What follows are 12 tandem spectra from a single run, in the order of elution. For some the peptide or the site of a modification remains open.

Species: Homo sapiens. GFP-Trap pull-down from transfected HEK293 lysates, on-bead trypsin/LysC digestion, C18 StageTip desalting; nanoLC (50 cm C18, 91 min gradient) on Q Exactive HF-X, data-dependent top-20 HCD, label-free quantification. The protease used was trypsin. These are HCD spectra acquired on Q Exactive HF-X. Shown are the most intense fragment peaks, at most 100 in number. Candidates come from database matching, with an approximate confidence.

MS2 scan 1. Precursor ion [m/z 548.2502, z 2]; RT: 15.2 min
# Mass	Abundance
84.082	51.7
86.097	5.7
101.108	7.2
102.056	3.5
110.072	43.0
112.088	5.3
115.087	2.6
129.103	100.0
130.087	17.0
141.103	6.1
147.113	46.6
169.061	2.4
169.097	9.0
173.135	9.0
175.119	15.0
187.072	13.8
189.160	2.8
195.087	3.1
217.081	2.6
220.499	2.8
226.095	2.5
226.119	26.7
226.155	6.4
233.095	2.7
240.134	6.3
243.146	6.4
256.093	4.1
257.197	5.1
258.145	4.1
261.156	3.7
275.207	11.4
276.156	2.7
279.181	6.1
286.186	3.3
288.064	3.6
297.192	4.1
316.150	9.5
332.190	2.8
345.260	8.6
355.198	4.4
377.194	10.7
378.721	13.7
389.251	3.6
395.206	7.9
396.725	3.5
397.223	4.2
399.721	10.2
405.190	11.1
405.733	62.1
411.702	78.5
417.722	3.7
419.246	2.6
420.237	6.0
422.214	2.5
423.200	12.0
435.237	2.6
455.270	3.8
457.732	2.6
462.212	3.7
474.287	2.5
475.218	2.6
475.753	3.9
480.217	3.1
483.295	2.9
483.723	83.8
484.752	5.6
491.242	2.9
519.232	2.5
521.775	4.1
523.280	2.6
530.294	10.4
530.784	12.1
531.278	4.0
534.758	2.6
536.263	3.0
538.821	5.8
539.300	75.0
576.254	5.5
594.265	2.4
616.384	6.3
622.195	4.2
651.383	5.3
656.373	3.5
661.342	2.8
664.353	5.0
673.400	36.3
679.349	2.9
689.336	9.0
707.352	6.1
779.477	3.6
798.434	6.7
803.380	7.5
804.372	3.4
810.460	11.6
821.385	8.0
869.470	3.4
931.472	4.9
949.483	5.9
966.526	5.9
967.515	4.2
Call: unassigned

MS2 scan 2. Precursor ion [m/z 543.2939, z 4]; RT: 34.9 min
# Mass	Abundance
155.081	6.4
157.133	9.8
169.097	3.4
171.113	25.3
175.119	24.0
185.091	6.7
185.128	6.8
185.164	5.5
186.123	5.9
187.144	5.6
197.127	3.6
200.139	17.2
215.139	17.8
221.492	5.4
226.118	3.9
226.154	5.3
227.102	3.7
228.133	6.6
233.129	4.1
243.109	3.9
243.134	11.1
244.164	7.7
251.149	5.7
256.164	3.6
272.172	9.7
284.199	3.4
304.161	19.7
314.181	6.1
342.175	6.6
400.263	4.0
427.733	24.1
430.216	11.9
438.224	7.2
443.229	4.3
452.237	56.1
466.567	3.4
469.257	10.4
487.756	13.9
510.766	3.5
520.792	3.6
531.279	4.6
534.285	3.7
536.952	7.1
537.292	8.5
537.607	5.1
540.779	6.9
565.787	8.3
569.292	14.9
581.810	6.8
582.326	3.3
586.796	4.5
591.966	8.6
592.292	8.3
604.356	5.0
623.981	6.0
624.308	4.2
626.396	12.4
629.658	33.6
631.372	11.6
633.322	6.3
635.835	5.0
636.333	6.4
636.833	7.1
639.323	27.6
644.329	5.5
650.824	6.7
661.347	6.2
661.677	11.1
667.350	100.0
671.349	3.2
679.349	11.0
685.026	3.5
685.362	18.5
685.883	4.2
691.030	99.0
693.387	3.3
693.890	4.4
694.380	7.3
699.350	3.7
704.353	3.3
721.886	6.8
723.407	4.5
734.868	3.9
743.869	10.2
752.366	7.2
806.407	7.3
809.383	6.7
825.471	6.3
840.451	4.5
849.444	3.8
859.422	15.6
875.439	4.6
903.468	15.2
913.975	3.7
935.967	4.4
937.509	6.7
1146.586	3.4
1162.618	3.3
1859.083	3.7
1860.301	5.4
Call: TLCALALDVTSVGPPVAACGRR [35%]; or none of these [65%]
Annotation: 175.119 is y1 | 633.322 is y6 | 635.835 is y13^2 | 685.362 is y14^2 | 215.139 is b2 | 197.127 is b2-18 | 187.144 is a2 | 636.333 is y13^2 iso1 | 636.833 is y13^2 iso2

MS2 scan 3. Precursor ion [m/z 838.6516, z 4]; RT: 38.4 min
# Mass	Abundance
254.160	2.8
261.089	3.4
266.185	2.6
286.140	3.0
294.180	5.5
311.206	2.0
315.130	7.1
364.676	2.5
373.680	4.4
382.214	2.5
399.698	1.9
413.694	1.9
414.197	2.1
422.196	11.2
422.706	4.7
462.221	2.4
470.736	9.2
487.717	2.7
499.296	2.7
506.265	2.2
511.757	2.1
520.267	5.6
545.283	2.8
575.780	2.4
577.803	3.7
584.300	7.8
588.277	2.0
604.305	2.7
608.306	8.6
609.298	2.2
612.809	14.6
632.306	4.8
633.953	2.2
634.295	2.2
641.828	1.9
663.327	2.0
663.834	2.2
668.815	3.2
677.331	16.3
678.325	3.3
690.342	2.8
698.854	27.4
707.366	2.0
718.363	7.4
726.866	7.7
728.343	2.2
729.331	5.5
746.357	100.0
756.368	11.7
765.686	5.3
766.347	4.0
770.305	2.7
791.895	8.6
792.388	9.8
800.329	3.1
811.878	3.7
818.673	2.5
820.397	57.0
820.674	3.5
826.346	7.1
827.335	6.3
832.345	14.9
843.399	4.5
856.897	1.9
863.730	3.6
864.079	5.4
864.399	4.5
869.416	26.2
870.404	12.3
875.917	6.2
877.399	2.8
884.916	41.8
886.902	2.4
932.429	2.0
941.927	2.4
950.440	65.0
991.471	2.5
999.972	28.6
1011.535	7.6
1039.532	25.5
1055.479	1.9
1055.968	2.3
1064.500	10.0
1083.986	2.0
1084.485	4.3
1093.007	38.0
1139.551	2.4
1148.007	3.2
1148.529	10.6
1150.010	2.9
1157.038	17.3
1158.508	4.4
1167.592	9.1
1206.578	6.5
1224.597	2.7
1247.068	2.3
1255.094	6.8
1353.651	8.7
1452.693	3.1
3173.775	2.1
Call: no confident match

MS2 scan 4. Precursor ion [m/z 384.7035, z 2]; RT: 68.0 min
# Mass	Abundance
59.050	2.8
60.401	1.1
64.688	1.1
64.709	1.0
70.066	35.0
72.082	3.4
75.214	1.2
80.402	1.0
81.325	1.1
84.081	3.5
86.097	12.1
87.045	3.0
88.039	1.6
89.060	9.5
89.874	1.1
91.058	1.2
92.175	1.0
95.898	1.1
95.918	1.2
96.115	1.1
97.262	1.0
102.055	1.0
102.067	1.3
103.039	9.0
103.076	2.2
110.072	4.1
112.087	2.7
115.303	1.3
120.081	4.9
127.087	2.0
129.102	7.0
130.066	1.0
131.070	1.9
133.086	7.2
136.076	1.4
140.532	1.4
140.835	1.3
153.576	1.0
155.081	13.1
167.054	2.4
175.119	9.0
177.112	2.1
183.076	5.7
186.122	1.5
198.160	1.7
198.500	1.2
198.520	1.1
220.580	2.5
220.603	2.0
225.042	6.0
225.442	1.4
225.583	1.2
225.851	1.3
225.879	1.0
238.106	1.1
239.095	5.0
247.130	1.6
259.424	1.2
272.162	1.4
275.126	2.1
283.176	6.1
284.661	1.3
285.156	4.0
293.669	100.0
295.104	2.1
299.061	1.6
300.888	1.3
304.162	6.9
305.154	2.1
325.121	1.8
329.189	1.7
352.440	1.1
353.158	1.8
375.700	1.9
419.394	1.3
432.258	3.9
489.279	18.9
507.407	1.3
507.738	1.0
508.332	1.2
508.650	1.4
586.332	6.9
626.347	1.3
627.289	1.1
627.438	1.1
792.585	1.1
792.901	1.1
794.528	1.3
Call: no peptide assigned

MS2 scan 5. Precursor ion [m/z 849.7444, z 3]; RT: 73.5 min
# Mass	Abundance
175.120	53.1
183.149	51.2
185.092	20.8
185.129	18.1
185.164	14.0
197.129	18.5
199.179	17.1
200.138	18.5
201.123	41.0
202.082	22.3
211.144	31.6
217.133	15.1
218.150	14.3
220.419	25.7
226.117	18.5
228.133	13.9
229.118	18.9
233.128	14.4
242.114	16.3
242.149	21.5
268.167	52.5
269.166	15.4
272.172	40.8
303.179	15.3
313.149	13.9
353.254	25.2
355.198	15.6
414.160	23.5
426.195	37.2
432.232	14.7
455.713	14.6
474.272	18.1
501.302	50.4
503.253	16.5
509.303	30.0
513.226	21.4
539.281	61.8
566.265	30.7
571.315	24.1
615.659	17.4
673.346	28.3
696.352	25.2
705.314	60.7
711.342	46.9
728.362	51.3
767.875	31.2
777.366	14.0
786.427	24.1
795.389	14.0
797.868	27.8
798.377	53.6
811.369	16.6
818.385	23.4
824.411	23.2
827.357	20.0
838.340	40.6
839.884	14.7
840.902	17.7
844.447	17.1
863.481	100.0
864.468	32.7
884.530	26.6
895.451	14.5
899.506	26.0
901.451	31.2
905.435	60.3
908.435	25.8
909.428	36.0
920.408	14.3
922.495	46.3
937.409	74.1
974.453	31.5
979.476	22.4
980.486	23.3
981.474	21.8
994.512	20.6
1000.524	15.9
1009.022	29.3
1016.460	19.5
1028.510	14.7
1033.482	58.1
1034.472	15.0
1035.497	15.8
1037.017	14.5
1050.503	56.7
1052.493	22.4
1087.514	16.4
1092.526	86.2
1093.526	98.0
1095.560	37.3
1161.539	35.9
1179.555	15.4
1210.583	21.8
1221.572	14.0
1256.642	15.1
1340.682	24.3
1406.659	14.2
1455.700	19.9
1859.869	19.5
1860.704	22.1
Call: KGPPLGGGEGEAESADTMPFVMLTR [90%]
PTMs: none
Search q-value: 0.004
Annotation: 175.120 is y1 | 863.481 is y7 | 994.512 is y8 | 1095.560 is y9 | 1210.583 is y10 | 979.476 is b11 | 1050.503 is b12 | 1179.555 is b13 | 539.281 is y9-18^2 | 1033.482 is b12-17 | 1161.539 is b13-18 | 980.486 is b11 iso1

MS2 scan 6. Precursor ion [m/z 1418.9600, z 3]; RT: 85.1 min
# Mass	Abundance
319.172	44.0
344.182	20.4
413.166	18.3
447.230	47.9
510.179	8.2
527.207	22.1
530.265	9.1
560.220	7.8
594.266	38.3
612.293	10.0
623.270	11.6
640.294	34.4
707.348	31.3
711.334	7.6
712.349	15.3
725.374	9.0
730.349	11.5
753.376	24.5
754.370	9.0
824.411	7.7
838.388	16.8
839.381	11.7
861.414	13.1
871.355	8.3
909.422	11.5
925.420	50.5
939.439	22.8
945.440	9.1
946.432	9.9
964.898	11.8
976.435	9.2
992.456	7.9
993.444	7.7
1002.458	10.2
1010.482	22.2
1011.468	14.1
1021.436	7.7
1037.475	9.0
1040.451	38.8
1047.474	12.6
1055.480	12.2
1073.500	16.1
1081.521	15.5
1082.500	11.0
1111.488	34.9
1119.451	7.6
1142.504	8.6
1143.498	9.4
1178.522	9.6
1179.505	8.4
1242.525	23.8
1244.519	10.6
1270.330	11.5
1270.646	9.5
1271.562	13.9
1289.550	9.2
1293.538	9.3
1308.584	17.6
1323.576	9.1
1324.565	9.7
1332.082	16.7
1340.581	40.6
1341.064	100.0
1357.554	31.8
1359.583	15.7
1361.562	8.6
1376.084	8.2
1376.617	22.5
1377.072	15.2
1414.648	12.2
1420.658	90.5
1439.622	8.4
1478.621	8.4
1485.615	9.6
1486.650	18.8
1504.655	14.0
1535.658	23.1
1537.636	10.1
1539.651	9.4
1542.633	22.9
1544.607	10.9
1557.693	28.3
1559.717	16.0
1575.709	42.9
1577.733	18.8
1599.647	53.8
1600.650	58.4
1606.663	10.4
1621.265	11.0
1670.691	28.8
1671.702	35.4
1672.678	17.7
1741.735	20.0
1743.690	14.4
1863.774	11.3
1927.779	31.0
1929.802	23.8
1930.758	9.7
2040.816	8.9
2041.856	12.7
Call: none found

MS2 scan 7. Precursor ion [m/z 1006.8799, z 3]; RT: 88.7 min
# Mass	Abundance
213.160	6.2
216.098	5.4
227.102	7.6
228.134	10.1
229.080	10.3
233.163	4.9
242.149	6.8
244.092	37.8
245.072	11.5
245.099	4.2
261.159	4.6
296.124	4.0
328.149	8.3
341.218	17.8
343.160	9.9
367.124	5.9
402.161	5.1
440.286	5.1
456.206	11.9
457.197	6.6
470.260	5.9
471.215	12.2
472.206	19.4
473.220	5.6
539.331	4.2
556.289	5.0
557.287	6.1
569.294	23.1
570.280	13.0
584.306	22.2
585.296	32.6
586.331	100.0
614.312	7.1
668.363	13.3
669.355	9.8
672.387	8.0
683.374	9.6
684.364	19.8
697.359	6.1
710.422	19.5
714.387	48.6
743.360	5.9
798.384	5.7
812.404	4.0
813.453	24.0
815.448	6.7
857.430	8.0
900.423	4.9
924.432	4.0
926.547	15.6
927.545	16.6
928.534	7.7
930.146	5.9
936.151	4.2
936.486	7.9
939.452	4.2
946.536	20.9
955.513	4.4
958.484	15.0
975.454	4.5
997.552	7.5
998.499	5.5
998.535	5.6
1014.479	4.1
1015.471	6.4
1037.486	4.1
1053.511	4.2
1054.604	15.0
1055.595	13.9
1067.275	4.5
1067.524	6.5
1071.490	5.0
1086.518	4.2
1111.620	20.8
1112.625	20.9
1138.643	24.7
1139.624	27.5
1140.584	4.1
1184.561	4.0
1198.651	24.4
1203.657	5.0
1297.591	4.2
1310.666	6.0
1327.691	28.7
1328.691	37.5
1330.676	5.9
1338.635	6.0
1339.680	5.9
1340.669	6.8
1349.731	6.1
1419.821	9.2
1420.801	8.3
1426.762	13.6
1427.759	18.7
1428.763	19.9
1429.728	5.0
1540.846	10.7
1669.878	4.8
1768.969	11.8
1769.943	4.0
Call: no confident match

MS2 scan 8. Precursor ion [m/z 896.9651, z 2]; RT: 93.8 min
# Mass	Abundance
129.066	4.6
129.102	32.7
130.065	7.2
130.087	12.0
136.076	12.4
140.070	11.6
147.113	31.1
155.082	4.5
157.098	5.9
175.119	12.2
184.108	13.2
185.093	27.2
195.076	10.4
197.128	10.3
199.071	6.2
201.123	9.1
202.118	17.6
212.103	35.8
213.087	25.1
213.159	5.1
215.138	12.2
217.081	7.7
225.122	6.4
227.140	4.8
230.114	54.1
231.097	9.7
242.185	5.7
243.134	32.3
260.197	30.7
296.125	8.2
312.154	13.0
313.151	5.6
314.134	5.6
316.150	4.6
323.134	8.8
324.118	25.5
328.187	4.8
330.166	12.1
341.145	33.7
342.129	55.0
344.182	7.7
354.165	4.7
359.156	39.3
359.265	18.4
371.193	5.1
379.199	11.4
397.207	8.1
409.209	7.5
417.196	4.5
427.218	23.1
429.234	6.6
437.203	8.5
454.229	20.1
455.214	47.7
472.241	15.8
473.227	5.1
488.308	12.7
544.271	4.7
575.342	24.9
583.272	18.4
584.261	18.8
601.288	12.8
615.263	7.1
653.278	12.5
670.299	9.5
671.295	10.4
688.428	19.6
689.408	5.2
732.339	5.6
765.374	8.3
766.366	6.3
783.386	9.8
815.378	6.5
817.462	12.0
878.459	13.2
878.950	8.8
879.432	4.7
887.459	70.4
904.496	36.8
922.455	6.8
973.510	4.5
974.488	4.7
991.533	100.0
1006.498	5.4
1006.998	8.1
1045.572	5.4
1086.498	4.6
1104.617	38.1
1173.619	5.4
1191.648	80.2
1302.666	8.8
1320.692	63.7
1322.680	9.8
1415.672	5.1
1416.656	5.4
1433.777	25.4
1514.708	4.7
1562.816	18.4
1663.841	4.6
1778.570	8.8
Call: not identified

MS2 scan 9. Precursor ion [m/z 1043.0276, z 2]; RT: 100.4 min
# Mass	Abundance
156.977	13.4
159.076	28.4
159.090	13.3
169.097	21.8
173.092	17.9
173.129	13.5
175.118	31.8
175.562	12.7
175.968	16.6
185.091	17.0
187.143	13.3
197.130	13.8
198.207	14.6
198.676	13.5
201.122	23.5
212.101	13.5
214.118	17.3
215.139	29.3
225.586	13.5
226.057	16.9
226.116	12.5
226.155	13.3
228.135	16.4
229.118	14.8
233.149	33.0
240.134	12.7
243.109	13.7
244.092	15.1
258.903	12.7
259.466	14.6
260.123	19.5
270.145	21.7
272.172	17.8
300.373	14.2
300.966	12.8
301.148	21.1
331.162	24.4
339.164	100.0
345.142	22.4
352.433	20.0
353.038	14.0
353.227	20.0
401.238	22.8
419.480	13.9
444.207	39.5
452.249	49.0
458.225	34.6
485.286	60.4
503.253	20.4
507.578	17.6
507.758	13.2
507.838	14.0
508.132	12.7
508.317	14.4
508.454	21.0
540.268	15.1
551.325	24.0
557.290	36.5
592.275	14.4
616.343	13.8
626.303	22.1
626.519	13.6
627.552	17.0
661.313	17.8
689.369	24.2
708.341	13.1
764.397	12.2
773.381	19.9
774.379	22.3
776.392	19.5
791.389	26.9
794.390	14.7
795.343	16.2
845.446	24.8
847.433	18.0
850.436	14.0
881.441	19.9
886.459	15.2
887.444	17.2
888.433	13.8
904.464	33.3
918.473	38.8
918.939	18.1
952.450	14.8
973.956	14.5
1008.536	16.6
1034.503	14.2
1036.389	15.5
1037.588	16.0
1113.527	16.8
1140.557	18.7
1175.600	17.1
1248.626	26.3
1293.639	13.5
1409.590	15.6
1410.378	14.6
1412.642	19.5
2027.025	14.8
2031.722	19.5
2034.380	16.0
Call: ITENVSFIFQNITTQATGT [90%]
PTMs: none
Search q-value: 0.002
Annotation: 1034.503 is y10 | 215.139 is b2 | 458.225 is b4 | 557.290 is b5 | 791.389 is b7 | 904.464 is b8 | 1293.639 is b11 | 159.076 is y2-18 | 260.123 is y3-18 | 331.162 is y4-18 | 661.313 is y7-18 | 888.433 is y9-18 | 197.130 is b2-18 | 540.268 is b5-17 | 626.303 is b6-18 | 773.381 is b7-18 | 774.379 is b7-17 | 886.459 is b8-18 | 887.444 is b8-17 | 187.143 is a2 | 301.148 is int NVS | 444.207 is int TENV

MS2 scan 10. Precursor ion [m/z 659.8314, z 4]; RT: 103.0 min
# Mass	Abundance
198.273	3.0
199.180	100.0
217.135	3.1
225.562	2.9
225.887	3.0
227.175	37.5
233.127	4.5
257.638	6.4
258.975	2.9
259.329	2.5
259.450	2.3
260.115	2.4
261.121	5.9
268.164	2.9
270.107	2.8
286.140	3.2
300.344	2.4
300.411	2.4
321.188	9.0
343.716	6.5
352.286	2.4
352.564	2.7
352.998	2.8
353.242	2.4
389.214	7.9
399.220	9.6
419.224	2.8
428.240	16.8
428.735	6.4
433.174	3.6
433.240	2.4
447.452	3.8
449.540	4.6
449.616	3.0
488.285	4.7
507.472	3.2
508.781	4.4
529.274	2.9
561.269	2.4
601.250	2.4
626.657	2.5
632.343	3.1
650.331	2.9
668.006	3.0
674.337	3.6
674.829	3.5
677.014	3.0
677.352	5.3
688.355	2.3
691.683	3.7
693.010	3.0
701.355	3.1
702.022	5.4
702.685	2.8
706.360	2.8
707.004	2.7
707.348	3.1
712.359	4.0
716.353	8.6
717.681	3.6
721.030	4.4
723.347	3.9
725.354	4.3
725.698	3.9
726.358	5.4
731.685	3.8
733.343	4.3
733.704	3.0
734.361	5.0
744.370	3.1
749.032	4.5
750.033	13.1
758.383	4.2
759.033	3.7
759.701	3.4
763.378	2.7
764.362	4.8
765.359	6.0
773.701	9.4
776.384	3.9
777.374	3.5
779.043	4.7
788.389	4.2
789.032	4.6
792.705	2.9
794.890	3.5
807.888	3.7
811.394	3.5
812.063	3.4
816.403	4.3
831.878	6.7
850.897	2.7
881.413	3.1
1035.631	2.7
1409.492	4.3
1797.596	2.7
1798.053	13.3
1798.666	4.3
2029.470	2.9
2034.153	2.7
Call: unassigned

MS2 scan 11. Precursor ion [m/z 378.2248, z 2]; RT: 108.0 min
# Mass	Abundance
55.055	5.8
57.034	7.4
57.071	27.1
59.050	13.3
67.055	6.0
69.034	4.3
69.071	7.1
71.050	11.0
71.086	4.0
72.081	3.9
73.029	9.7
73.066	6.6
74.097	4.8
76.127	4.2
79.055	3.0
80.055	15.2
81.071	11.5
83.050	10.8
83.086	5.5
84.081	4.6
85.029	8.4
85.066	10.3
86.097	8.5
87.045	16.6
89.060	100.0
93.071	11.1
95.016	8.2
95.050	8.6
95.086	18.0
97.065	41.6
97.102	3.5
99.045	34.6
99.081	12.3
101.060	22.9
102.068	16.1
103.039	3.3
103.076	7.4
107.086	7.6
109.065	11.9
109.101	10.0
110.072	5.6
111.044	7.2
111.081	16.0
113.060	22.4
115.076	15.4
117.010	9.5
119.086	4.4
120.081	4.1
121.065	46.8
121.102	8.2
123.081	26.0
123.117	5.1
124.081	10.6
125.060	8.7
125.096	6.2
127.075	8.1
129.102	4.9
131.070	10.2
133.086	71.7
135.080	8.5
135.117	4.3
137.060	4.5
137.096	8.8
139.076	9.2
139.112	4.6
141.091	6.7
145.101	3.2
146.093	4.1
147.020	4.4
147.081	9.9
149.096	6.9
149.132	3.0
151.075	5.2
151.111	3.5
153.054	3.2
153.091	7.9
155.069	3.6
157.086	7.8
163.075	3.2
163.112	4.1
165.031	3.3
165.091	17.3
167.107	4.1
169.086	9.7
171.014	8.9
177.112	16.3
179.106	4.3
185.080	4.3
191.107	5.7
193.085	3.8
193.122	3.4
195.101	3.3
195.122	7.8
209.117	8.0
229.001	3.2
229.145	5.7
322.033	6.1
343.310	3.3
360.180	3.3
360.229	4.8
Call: no peptide assigned

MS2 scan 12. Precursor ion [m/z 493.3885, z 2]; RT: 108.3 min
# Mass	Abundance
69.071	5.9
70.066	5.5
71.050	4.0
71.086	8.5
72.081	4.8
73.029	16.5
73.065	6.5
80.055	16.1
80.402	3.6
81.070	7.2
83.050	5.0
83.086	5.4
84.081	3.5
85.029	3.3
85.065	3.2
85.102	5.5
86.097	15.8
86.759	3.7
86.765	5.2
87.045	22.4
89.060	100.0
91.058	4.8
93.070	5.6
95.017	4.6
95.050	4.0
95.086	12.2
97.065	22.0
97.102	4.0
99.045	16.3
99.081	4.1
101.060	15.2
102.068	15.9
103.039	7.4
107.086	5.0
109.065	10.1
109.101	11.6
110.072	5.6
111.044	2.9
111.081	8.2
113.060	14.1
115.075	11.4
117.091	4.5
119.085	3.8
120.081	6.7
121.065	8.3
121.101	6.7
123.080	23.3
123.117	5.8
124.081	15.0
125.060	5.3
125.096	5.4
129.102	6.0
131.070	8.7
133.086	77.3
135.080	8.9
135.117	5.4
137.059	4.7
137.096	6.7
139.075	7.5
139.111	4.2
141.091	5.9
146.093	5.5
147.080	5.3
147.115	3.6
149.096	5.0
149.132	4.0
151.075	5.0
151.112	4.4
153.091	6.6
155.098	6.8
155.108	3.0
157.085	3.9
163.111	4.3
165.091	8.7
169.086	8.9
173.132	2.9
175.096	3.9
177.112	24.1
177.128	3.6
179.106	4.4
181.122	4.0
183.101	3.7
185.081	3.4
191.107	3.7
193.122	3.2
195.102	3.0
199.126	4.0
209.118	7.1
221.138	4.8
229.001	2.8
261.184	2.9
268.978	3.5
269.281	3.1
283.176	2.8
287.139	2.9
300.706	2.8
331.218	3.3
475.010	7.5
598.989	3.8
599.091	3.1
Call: unassigned